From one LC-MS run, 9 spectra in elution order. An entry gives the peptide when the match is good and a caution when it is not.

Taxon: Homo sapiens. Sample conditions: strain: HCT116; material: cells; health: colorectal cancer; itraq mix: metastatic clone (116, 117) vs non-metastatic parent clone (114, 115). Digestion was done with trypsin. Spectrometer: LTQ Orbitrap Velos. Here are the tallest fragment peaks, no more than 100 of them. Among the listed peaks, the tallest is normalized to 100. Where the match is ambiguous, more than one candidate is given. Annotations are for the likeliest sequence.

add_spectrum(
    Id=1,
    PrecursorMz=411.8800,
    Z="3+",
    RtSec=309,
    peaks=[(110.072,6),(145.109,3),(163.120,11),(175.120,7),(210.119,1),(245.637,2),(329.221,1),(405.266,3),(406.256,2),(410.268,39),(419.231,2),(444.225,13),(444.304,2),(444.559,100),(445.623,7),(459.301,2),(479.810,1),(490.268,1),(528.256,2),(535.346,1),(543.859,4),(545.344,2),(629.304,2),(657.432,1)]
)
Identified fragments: none
Candidates, best first: unassigned
Observed mass: 1232.618 Da

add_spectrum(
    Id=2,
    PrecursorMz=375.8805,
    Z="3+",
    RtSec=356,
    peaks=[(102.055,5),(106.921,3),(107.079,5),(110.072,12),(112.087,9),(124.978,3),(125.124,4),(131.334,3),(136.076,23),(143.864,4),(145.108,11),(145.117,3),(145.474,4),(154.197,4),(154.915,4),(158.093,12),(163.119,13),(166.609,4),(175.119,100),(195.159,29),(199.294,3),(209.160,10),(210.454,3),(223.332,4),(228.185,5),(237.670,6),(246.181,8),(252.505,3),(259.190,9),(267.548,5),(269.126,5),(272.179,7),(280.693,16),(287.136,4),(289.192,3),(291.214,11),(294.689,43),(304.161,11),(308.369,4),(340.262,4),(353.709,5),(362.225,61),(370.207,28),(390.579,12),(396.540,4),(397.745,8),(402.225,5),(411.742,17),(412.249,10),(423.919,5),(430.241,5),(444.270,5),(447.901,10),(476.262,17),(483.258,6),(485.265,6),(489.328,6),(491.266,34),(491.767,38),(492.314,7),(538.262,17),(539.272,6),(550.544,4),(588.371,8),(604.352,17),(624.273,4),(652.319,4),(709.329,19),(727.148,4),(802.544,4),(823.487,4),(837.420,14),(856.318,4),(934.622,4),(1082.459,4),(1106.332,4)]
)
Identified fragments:
175.119 y1+ +R
304.161 y2+ +E
538.262 y4+ +YA
652.319 y5+ +N
709.329 y6+ +G
209.160 b1++ +[iTRAQ4plex]-K[iTRAQ4plex]
237.670 b2++ +G
588.371 b3+ +N
294.689 b3++
411.742 b5++ +YA
476.262 b6++ +E
158.093 y1-NH3+
287.136 y2-NH3+
370.207 parent-NH3+++
102.055 E immonium
112.087 R-NH3 immonium
136.076 Y immonium
145.108 cleaved tag
412.249 b5++ isotope
539.272 y4+ isotope
Candidates, best first:
1. [iTRAQ4plex]-K[iTRAQ4plex]GNYAER (fair, 70%)
Observed mass: 1124.620 Da

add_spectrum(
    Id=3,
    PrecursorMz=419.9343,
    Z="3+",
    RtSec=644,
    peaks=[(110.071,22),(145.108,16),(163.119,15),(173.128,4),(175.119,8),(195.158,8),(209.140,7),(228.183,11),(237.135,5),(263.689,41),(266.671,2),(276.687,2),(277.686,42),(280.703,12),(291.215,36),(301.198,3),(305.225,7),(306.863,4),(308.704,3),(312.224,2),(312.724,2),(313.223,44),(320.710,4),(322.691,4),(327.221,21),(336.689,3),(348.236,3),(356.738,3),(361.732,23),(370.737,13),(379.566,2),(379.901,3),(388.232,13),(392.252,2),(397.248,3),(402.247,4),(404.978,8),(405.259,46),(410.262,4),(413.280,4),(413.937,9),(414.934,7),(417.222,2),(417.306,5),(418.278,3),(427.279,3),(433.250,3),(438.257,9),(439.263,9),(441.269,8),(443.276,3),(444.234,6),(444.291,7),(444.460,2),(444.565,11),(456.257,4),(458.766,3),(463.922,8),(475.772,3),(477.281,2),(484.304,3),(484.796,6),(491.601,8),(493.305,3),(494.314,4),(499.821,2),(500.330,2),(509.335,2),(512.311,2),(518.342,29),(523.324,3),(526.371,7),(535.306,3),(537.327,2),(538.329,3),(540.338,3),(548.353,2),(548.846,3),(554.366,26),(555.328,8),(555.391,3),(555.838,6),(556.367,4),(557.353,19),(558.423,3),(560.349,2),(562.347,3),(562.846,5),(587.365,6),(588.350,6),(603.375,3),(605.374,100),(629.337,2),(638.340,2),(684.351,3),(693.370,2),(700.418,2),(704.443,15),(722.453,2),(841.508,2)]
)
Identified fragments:
291.215 y1+ +K[iTRAQ4plex]
405.259 y2+ +N
518.342 y3+ +L
605.374 y4+ +S
704.443 y5+ +V
841.508 y6+ +H
417.306 b1+ +[iTRAQ4plex]-K[iTRAQ4plex]
554.366 b2+ +H
277.686 b2++
327.221 b3++ +V
370.737 b4++ +S
427.279 b5++ +L
484.304 b6++ +N
388.232 y2-NH3+
500.330 y3-H2O+
587.365 y4-H2O+
588.350 y4-NH3+
722.453 b4-H2O+
361.732 b4-H2O++
418.278 b5-H2O++
526.371 a2+
413.937 parent-H2O+++
209.140 internal HV-CO
237.135 internal HV
110.071 H immonium
145.108 cleaved tag
Candidates, best first:
1. [iTRAQ4plex]-K[iTRAQ4plex]HVSLNK[iTRAQ4plex] (fair, 70%)
Observed mass: 1256.781 Da

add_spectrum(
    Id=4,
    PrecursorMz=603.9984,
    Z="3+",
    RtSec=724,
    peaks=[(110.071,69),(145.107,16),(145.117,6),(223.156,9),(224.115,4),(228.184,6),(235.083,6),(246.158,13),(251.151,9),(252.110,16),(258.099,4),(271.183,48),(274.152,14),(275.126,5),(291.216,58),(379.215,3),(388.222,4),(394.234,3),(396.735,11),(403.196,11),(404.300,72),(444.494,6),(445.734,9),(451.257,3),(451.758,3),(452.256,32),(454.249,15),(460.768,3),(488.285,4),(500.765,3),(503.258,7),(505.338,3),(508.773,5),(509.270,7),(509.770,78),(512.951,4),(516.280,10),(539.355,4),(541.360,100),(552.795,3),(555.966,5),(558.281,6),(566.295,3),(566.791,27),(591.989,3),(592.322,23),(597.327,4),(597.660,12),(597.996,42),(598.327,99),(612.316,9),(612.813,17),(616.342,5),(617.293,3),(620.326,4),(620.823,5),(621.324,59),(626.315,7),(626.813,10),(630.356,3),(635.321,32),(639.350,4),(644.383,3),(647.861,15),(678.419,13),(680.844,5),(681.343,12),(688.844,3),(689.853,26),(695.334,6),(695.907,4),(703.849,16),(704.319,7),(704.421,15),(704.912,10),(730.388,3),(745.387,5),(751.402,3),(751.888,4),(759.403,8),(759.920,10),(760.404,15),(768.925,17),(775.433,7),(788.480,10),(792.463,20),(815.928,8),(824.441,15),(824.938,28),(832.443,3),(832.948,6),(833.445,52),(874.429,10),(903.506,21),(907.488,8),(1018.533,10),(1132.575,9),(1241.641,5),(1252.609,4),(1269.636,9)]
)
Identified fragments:
291.216 y1+ +K[iTRAQ4plex]
704.912 y11++
760.404 b12++
223.156 y3-H2O++
695.907 y11-H2O++
751.402 b12-H2O++
751.888 b12-NH3++
597.996 parent-H2O+++
598.327 parent-NH3+++
110.071 H immonium
145.107 cleaved tag
Candidates, best first:
1. [iTRAQ4plex]-QEHPRLDNRGATK[iTRAQ4plex] (speculative, 30%)
2. [iTRAQ4plex]-ESERSRSQSSQLK[iTRAQ4plex] (speculative, 10%)
Observed mass: 1808.973 Da

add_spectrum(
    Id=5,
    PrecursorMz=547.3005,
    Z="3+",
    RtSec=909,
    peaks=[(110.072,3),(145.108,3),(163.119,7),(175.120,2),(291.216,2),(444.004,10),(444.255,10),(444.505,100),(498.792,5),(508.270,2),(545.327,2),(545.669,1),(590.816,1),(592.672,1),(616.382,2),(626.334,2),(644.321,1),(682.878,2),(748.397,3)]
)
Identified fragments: none
Candidates, best first: unknown
Observed mass: 1638.880 Da

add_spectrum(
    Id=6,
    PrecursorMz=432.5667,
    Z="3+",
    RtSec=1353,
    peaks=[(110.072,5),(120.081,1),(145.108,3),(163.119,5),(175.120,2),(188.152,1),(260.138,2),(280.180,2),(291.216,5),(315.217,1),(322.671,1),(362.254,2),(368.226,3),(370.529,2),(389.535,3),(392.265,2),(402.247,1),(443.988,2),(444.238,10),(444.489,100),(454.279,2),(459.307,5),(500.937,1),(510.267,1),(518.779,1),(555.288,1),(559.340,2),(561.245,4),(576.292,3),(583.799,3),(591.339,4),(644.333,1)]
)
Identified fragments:
175.120 y1+ +R
145.108 cleaved tag
Candidates, best first:
1. [iTRAQ4plex]-SK[iTRAQ4plex]GGSASGSNR (tentative, 60%)
2. [iTRAQ4plex]-DALERM[Oxidation]EK[iTRAQ4plex] (speculative, 15%)
Observed mass: 1294.678 Da

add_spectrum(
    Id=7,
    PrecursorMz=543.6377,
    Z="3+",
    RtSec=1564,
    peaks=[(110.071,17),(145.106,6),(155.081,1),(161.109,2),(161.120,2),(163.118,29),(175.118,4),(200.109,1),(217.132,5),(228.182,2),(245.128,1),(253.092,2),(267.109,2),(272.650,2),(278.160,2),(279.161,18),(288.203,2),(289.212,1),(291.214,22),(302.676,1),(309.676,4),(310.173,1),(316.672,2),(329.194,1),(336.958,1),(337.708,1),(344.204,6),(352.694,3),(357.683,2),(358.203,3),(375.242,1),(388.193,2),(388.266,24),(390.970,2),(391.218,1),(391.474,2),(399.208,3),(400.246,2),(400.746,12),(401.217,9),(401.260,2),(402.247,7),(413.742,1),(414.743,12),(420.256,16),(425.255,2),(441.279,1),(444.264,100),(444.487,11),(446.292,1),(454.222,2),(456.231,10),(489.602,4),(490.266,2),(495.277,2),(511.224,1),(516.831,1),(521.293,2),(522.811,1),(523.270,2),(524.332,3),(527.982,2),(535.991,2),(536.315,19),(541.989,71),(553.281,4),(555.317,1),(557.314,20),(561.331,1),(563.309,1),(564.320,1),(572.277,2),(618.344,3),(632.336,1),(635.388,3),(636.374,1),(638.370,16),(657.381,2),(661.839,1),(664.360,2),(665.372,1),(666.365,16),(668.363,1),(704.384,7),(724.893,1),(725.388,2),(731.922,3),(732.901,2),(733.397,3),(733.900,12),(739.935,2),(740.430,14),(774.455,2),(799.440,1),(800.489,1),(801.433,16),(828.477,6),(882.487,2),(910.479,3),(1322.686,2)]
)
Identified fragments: none
Candidates, best first: not identified
Observed mass: 1627.891 Da

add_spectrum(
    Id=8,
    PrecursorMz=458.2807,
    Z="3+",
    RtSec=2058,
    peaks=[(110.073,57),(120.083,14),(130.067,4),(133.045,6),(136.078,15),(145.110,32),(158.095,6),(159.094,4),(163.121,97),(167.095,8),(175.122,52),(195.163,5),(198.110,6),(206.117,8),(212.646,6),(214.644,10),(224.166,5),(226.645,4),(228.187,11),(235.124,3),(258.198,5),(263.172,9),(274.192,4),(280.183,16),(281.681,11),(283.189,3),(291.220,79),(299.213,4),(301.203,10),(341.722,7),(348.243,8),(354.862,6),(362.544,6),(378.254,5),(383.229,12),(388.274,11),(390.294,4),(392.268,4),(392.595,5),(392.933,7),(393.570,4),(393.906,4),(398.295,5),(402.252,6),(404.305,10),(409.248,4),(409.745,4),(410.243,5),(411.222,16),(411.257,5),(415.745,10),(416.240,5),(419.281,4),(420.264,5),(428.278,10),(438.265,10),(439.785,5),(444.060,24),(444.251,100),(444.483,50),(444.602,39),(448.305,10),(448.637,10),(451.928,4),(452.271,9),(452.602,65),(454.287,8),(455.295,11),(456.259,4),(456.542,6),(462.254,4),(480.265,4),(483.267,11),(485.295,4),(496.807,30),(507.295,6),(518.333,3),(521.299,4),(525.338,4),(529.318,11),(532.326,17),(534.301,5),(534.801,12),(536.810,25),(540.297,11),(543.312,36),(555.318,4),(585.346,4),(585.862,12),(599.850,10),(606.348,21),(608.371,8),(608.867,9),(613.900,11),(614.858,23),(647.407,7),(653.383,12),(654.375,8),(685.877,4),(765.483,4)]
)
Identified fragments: none
Candidates, best first: no reliable match
Observed mass: 1371.820 Da

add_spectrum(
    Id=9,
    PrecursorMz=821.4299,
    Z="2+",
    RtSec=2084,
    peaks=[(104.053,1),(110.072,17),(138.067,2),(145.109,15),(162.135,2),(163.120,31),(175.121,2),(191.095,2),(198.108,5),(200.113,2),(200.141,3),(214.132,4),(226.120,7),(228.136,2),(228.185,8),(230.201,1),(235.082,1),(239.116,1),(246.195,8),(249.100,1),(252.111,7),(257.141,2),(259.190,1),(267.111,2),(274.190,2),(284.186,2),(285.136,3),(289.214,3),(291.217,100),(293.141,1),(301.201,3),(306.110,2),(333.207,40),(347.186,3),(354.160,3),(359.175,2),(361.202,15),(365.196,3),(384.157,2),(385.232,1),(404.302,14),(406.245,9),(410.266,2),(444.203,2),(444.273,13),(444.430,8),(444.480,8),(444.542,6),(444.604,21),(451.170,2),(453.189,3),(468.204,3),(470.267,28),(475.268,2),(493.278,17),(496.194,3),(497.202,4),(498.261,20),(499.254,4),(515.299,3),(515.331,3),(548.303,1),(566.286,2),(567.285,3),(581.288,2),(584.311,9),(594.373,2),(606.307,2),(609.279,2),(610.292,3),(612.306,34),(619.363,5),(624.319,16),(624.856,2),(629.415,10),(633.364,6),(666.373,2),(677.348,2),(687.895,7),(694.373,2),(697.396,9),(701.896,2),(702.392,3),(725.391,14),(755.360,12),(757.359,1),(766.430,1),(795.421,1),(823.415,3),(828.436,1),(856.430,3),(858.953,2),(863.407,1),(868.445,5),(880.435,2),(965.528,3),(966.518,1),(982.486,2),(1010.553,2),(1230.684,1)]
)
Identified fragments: none
Candidates, best first: not identified
Observed mass: 1640.845 Da